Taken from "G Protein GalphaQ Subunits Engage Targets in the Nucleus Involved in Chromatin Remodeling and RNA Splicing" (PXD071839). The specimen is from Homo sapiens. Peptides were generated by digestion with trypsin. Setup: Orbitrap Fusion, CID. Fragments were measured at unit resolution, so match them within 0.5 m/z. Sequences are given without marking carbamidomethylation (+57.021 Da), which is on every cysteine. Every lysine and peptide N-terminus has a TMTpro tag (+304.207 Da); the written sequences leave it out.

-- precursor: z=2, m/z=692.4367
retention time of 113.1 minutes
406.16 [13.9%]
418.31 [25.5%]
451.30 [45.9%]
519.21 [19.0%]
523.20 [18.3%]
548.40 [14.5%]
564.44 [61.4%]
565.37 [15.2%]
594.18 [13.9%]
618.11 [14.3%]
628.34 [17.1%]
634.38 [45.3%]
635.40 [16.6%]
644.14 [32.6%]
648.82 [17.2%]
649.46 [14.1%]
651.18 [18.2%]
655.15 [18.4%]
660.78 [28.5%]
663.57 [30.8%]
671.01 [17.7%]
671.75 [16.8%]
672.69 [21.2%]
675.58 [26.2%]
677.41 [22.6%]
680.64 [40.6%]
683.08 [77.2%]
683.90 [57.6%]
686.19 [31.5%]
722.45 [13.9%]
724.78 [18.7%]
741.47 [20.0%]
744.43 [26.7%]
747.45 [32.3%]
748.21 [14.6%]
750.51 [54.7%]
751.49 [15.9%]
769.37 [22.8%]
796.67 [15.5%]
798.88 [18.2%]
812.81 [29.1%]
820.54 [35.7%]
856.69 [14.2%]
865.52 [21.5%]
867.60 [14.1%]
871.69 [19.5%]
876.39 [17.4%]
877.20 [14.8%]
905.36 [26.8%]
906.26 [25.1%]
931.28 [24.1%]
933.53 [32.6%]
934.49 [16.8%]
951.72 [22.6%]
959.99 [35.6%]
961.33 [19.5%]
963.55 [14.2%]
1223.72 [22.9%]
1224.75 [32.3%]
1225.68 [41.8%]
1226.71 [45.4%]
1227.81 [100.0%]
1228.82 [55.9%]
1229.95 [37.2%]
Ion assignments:
y1 +K: 451.30
y2 +L: 564.44
y3 +V: 663.57
y4 +S: 750.51
y5 +D: 865.52
b1 +T: 406.16
b2 +L: 519.21
b3 +D: 634.38
b5 +SV: 820.54
b6 +L: 933.53
y2 M+1: 565.37
b3 M+1: 635.40
y4 M+1: 751.49
b6 M+1: 934.49
Top candidate: TLDSVLK
Posterior probability: 98%
Elemental formula: C50[13C]14H112N10[15N]4O18
Intensity explained: 24%
Backbone bonds with an ion: 6 of 6